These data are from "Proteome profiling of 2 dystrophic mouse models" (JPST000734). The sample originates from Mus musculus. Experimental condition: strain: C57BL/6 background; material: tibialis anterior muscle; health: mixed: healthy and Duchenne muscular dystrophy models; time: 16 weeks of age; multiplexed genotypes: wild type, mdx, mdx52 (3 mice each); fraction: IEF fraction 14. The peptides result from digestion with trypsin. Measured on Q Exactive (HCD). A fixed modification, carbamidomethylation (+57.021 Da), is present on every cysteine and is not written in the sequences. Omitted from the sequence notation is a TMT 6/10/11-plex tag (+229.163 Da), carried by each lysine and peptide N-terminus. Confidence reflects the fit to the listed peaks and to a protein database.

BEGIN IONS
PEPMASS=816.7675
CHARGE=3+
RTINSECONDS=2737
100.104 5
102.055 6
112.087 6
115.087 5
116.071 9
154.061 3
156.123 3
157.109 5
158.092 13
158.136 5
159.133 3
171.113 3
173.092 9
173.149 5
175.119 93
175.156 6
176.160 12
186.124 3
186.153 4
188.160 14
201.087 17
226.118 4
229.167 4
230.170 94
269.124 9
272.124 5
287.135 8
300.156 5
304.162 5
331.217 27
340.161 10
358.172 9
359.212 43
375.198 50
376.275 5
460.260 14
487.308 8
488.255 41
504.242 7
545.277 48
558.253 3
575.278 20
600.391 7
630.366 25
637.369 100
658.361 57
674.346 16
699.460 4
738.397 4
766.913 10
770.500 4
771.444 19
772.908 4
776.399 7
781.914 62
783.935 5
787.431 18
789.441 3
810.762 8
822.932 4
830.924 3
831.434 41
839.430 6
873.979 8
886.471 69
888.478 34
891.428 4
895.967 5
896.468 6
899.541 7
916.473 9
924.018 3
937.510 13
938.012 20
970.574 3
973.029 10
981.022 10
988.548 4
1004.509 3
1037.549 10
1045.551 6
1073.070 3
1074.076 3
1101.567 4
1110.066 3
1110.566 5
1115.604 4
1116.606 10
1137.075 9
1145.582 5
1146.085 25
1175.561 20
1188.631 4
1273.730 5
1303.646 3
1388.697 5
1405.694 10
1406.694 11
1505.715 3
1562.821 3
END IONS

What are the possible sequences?
EEGIIDSSDKEIVAEAER
Assignment confidence: 99%

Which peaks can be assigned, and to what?
637.369 y9(2+), 230.170 tag ion, 175.119 y1, 886.471 b6, 781.914 y12(2+), 658.361 b4, 375.198 y3, 545.277 b3, 359.212 b1, 831.434 b11(2+), 488.255 b2, 331.217 a1, 630.366 a4, 575.278 y5, 1175.561 b9, 938.012 b13(2+) 13C, 771.444 b5, 787.431 y7, 201.087 internal-AE, 674.346 y6, 460.260 a2, 158.092 y1-17, 937.510 b13(2+), 973.029 b14(2+), 981.022 y16(2+), 1037.549 b15(2+), 766.913 b10(2+), 916.473 y8, 358.172 y3-17, 173.092 internal-AE-28, 287.135 y2-17, 810.762 prec-18(3+), 487.308 internal-KE, 600.391 internal-KEI, 504.242 y4, 896.468 y14(2+) 13C, 839.430 y13(2+), 102.055 imm. E, 112.087 imm. R-17, 1045.551 y17(2+), 157.109 y1-18, 1273.730 y9, 304.162 y2, 300.156 internal-EGI, 895.967 y14(2+), 272.124 internal-AEA, 699.460 internal-KEIV, 738.397 y11(2+), 772.908 y12-18(2+), 171.113 internal-GI, 1562.821 y12, 1073.070 b16(2+), 558.253 y5-17

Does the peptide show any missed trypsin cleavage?
Yes, 1; the enzyme did not cut after K10.